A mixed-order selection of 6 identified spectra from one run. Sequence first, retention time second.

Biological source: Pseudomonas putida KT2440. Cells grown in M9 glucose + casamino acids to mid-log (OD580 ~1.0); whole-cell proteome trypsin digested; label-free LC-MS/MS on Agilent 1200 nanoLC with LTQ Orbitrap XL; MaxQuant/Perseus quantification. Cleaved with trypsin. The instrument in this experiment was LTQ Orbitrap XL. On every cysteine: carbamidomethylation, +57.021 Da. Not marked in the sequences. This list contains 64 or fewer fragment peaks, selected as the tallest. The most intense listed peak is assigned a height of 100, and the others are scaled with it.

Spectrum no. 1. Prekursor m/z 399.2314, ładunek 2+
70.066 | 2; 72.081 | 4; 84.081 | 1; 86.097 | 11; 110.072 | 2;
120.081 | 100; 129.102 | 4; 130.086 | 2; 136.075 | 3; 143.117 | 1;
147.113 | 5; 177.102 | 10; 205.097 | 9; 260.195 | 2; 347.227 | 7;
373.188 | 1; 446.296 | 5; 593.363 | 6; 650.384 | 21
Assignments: 147.113 y1; 260.195 y2; 347.227 y3; 446.296 y4; 593.363 y5; 650.384 y6; 205.097 b2; 129.102 y1-H2O; 130.086 y1-NH3; 177.102 a2; 72.081 imm. V; 84.081 imm. K-NH3; 86.097 imm. L/I; 120.081 imm. F
Proposed peptides:
- FGFVSLK (prob. 99%)
tR = 148.9 min

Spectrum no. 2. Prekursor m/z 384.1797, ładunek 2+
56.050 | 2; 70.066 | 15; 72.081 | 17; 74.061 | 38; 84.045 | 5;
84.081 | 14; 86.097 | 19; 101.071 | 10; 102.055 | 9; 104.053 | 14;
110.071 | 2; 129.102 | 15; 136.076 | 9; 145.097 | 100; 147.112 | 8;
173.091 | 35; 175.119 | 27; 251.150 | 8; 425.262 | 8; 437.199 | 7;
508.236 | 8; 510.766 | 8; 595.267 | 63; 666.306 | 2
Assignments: 175.119 y1; 437.199 y3; 508.236 y4; 595.267 y5; 666.306 y6; 173.091 b2; 74.061 a1; 145.097 a2; 104.053 imm. M
Proposed peptides:
- TASAMMR (prob. 99%)
tR = 38.2 min

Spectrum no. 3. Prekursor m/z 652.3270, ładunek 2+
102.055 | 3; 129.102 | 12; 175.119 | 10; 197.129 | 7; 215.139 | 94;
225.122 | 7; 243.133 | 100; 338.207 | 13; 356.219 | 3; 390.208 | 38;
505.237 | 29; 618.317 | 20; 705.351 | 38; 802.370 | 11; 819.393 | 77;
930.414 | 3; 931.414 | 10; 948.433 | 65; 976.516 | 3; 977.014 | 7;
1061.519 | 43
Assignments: 175.119 y1; 390.208 y4; 505.237 y5; 618.317 y6; 705.351 y7; 819.393 y8; 948.433 y9; 1061.519 y10; 243.133 b2; 356.219 b3; 802.370 y8-NH3; 931.414 y9-NH3; 225.122 b2-H2O; 338.207 b3-H2O; 102.055 a1; 215.139 a2
Proposed peptides:
- ELLENSLDSGAR (prob. 99%)
tR = 106.1 min

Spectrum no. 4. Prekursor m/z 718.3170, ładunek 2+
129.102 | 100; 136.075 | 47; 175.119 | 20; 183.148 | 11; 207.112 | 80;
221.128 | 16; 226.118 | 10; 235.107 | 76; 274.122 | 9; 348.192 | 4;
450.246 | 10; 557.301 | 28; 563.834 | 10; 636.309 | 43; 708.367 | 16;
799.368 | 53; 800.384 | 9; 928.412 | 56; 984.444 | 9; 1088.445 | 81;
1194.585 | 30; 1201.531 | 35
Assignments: 175.119 y1; 450.246 y4; 636.309 y6; 799.368 y7; 928.412 y8; 1088.445 y9; 1201.531 y10; 235.107 b2; 348.192 b3; 207.112 a2; 274.122 internal-LC; 136.075 imm. Y
Proposed peptides:
- AYLCEYGEGFAR (prob. 99%)
tR = 133.2 min

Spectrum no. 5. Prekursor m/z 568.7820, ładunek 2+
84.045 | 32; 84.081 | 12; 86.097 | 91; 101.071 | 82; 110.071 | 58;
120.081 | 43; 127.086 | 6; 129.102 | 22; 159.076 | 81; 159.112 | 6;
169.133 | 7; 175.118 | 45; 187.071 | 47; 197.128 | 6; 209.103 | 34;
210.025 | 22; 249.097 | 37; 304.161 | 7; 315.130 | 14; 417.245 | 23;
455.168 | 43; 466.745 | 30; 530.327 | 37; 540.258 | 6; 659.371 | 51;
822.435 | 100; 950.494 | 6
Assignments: 175.118 y1; 304.161 y2; 417.245 y3; 530.327 y4; 659.371 y5; 822.435 y6; 950.494 y7; 187.071 b2; 315.130 b3; 466.745 y7-H2O^2+; 159.076 a2; 84.045 imm. E-H2O; 86.097 imm. L/I; 101.071 imm. Q
Proposed peptides:
- DAQYELIER (prob. 99%)
tR = 106.8 min

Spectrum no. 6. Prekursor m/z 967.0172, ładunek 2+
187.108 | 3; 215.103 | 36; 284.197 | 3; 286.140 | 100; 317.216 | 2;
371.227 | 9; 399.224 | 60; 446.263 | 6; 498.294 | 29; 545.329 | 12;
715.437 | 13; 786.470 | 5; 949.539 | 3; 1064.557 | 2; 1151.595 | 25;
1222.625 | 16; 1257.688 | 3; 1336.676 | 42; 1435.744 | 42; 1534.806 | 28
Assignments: 317.216 y3; 446.263 y4; 545.329 y5; 715.437 y7; 786.470 y8; 949.539 y9; 1064.557 y10; 1151.595 y11; 1222.625 y12; 1336.676 y13; 1435.744 y14; 1534.806 y15; 215.103 b2; 286.140 b3; 399.224 b4; 498.294 b5; 187.108 a2; 371.227 a4; 284.197 internal-VAI
Proposed peptides:
- DVAIVVNASDYAGIVEGLK (prob. 95%)
tR = 217.9 min